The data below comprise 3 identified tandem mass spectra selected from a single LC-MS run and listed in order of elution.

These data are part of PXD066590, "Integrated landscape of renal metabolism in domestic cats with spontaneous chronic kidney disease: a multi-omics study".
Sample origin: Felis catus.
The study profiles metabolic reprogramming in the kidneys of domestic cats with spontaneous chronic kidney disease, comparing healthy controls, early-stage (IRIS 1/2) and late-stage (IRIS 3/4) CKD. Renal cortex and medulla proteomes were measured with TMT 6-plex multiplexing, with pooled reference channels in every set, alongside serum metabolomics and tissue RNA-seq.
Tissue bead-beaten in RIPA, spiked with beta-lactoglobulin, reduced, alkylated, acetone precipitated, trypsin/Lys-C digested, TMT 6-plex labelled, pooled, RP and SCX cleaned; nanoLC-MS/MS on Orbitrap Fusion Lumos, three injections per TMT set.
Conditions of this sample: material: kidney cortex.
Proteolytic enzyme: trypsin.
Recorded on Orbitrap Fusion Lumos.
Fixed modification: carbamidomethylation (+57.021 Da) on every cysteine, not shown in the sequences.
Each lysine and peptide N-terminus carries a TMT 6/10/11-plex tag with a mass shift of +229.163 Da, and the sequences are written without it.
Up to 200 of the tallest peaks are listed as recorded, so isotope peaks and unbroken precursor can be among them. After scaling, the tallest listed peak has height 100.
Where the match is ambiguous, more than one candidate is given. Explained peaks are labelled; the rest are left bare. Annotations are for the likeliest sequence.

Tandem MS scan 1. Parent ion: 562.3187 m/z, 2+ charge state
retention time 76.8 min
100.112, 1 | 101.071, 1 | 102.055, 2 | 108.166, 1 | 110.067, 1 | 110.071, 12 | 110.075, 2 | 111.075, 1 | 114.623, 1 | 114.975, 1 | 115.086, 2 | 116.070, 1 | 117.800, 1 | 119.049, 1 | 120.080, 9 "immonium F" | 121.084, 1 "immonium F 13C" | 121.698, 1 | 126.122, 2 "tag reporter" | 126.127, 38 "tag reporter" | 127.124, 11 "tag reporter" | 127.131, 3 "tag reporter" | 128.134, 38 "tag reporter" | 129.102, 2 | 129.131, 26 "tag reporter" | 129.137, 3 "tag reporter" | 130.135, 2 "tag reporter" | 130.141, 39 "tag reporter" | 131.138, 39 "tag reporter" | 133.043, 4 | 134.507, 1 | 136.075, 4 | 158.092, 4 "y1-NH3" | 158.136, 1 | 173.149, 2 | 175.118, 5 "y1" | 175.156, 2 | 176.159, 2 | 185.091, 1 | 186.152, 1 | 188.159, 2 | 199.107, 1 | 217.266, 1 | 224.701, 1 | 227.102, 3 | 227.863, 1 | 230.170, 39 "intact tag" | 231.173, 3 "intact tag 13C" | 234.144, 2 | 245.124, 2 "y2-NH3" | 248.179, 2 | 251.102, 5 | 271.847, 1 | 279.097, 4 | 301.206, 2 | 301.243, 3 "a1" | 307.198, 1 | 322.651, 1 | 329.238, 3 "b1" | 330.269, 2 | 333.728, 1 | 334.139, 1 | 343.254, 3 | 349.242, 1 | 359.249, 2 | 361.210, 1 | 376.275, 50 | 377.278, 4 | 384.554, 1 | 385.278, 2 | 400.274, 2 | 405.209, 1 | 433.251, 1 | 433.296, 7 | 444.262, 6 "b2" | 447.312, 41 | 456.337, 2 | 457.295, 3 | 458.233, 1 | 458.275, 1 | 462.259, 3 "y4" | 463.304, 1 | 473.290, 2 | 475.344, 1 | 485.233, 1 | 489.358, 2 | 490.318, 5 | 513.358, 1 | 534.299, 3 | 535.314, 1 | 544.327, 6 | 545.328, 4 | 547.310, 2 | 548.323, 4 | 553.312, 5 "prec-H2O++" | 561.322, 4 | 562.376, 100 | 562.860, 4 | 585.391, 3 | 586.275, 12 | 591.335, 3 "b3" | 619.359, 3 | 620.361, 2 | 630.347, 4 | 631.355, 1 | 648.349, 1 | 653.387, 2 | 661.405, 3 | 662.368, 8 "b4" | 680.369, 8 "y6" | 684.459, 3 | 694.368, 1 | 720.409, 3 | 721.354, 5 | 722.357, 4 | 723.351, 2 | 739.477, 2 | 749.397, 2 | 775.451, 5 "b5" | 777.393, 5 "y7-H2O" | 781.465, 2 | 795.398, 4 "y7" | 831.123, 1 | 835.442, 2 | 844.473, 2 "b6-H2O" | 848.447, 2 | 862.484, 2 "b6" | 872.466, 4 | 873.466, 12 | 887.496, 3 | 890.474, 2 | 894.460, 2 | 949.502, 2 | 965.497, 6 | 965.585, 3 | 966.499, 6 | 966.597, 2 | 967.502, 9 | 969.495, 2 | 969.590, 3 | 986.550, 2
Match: VDFALSSR (0.99)
Precursor mass error: -0.7 ppm
Cleavages seen: 7 of 7
Source protein: Glutamine-dependent NAD(+) synthetase (NADSYN1, A0ABI7W2E5)
Residues the ladder does not order: none

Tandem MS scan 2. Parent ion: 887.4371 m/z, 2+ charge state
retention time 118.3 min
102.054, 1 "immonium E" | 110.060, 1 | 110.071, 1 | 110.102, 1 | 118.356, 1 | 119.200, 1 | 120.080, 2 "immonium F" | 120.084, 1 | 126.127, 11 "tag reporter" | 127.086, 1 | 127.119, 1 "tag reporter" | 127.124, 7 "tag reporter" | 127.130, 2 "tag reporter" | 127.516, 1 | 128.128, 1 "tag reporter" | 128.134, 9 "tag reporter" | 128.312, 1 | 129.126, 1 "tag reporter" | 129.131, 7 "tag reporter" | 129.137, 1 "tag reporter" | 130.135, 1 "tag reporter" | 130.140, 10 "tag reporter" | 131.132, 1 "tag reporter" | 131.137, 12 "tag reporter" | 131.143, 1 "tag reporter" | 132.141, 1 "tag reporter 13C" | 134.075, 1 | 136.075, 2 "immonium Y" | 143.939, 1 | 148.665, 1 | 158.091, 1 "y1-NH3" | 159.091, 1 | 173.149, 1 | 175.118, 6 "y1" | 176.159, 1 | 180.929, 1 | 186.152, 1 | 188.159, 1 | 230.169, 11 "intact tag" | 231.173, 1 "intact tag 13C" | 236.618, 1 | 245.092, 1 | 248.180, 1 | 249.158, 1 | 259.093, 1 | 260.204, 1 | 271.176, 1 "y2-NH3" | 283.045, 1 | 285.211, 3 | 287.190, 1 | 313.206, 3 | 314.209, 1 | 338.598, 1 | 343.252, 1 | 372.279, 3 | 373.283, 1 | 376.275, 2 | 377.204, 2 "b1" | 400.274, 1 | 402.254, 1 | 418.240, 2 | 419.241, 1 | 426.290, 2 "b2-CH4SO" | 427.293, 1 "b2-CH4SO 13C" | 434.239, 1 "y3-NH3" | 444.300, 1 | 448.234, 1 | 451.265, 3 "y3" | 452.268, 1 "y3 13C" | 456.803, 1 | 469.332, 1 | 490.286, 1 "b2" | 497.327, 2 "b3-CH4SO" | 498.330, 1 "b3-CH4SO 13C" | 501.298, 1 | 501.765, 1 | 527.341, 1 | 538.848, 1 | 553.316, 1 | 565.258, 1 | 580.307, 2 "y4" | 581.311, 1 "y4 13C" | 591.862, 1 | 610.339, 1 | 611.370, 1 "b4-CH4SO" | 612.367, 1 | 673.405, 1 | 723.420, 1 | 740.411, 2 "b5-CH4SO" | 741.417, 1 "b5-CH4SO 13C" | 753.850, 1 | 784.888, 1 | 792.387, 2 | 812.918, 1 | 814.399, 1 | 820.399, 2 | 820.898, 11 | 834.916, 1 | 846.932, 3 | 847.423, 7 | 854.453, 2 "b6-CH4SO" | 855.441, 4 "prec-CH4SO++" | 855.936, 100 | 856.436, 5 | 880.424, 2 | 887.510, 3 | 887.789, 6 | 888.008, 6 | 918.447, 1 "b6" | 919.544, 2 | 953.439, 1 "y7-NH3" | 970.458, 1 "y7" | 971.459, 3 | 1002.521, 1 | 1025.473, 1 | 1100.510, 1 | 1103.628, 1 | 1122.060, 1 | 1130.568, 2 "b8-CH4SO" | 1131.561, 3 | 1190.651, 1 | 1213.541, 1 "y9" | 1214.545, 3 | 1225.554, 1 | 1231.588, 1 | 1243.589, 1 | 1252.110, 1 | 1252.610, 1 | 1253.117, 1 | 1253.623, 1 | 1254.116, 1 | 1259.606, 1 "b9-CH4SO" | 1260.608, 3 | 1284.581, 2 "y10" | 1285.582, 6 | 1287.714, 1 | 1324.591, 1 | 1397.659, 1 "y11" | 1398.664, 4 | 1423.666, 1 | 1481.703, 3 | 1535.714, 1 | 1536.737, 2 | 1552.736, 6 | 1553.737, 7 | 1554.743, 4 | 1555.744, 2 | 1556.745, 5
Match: M(ox)LANENFEEYLR (0.90)
Precursor mass error: -0.6 ppm
Cleavages seen: 8 of 11
Source protein: Cytosolic fatty-acid binding proteins domain-containing protein (RBP1, A0ABI7XRT8)
Residues the ladder does not order: N4-E5, F7-E8, Y10-L11

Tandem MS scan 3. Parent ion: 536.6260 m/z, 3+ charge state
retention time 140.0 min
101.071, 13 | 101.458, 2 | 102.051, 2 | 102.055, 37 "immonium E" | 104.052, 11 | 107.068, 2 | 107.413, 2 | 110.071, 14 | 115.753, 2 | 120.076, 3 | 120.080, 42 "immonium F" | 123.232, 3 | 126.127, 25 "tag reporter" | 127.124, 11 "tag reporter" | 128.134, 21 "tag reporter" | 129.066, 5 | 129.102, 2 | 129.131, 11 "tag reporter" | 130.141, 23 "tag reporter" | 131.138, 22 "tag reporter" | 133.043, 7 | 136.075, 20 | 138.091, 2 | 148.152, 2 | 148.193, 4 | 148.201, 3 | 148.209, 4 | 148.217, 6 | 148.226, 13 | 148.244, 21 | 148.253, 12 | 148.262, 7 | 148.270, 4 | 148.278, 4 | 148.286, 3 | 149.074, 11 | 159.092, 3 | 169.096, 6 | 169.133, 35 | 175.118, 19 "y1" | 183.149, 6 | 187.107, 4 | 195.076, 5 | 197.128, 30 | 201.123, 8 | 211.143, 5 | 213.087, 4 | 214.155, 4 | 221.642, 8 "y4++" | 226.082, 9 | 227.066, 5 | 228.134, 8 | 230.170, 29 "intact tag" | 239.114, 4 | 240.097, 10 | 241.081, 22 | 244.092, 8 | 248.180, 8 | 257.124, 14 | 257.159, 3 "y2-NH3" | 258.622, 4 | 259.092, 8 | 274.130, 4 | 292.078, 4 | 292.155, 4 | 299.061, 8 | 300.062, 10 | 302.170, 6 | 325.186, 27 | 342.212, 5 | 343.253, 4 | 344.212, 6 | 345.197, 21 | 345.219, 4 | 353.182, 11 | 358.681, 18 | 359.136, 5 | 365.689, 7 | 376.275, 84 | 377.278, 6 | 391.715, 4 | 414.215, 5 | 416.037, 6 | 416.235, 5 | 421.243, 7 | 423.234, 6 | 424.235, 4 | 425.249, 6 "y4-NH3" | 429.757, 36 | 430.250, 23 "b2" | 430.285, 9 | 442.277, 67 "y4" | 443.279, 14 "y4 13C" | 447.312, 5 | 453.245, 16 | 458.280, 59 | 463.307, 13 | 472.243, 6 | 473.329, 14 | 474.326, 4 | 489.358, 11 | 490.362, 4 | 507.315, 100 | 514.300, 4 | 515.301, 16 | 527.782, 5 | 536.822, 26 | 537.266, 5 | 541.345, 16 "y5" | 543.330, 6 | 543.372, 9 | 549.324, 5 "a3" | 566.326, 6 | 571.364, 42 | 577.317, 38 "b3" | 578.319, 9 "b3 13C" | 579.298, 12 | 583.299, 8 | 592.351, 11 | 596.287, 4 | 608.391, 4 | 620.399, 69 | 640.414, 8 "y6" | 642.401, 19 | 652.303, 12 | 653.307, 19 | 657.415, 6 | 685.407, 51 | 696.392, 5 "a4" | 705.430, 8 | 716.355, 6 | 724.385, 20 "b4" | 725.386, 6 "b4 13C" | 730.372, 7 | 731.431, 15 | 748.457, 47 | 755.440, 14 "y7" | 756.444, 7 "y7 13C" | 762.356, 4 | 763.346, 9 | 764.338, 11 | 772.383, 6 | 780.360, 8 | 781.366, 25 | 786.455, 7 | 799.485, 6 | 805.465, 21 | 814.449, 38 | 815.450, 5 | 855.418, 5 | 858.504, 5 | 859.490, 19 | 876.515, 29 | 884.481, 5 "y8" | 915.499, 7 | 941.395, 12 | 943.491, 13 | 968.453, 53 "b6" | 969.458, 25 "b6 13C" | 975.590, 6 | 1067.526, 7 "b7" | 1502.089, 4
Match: AEFFEDVVPAVR (0.99)
Precursor mass error: +0.2 ppm
Cleavages seen: 8 of 11
Source protein: Enolase-phosphatase E1 (OTUD1, A0ABI7Z127)
Residues the ladder does not order: A1-E2, P9-V11